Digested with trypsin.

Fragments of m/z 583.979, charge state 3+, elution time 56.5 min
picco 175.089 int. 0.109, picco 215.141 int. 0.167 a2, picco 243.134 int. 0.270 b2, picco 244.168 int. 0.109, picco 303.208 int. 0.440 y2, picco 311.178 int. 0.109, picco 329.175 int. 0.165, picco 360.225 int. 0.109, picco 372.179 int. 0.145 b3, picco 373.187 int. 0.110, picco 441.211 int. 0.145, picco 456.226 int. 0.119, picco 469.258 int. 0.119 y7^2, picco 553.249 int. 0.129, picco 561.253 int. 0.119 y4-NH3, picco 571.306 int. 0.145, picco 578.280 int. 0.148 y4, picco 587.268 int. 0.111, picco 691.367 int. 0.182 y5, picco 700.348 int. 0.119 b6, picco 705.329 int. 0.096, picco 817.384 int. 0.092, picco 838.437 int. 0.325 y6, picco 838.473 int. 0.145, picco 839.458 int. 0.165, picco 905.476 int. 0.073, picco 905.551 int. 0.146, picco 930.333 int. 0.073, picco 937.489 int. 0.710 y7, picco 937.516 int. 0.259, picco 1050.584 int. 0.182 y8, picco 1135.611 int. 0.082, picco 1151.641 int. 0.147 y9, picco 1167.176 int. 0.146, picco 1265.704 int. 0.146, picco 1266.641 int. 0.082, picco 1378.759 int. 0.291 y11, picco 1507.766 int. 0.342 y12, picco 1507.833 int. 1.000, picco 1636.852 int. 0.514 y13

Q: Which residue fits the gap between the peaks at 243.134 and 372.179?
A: The match is glutamate (E): gap 129.045, residue mass 129.043.

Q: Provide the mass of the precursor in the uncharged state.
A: First m/z − 1.00728, then × 3: 1748.915 Da.

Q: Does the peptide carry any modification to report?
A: Yes. Present: carbamidomethylation on C11.

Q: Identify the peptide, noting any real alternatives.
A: IEEINTLVFIC[Carbamidomethyl]DKR
Reliability: 0.99

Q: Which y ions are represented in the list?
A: y2, y4, y5, y6, y7, y8, y9, y11, y12 and y13.

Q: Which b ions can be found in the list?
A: b2, b3 and b6.

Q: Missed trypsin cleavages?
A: Uncut after K13; total 1.

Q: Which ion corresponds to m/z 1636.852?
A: Ion: y13. m/z: 1636.852. Corresponds to the last 13 residues (EEINTLVFICDKR), charge 1+.